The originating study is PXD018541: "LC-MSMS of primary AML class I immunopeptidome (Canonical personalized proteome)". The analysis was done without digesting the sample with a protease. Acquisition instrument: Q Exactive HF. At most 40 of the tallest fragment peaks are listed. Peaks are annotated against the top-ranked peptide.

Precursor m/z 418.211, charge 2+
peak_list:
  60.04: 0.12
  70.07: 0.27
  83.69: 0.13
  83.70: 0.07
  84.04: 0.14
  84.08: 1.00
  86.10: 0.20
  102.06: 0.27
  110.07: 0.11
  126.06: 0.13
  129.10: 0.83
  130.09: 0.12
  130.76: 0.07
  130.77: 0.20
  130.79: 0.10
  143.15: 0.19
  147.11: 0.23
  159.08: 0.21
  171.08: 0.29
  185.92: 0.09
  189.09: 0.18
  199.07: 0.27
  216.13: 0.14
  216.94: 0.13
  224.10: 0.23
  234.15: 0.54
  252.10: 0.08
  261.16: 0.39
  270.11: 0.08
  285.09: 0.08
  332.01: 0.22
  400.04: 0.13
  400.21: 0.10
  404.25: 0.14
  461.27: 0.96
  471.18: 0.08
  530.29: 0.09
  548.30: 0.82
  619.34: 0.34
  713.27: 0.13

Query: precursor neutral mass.
It is 834.407 Da, since (m/z − 1.00728) × 2 gives that value.

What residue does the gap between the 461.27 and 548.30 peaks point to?
With a residue mass of 87.03, serine (S) matches the gap of 87.03.

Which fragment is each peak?
147.11 y(1)
234.15 y(2)
404.25 y(4)
461.27 y(5)
548.30 y(6)
619.34 y(7)
129.10 y(1)-18
130.09 y(1)-17
216.13 y(2)-18
530.29 y(6)-18
199.07 b(2)-18
270.11 b(3)-18
471.18 b(6)-18
102.06 a(1)
189.09 a(2)
159.08 internal-SA
60.04 imm. S
84.04 imm. E-18
84.08 imm. K-17
86.10 imm. L/I

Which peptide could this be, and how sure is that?
ESASGGLSK
Conf.: very high, 99%
Not ruled out: nothing close

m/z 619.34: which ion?
The m/z 619.34 peak is y(7), meaning the last 7 residues (ASGGLSK), charge 1+.

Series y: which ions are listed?
y1, y2, y4, y5, y6 and y7.

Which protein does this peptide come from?
BCL11 transcription factor A (BCL11A, Q9H165), residues 611 to 619.